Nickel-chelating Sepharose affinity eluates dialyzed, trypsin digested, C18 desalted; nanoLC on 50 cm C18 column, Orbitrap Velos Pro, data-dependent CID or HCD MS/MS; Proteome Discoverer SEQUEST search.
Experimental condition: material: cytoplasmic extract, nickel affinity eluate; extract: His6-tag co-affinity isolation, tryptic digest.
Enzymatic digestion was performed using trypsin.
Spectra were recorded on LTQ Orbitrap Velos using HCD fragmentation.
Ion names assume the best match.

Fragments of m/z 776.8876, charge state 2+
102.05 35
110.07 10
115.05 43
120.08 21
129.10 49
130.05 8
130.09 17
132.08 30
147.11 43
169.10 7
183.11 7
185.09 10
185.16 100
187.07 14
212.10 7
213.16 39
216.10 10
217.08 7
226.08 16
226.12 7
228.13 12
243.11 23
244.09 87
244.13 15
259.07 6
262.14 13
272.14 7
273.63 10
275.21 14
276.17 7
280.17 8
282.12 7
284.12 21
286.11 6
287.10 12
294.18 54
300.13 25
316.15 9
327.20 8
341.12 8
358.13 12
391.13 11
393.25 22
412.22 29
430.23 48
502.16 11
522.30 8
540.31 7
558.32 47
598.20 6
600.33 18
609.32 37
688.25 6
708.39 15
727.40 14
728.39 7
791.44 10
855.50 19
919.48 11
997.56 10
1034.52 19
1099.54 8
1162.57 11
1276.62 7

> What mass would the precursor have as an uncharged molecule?
Using (m/z − 1.00728) × 2, the mass is 1551.761 Da.

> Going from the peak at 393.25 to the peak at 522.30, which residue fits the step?
Gap of 129.05 observed, consistent with residue mass 129.04 for glutamate (E).

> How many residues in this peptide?
The peptide has 13 residues.

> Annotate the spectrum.
185.16,a2
294.18,y2
129.10,y1-H2O
147.11,y1
213.16,b2
609.32,y5
102.05,immonium E
393.25,y3
120.08,immonium F
1034.52,y9-CH4SO
130.09,y1-NH3
708.39,y6
358.13,internal-NQD
1162.57,y10-CH4SO
391.13,internal-DQM[Oxidation]
919.48,y8-CH4SO
316.15,internal-VSE
522.30,y4
327.20,b3
1276.62,y11-CH4SO

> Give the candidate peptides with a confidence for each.
1) VLNQDQM[Oxidation]VSEVFK, 99%

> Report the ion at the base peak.
You are looking at a2 at m/z 185.16, which corresponds to the first 2 residues (VL), charge 1+, minus CO.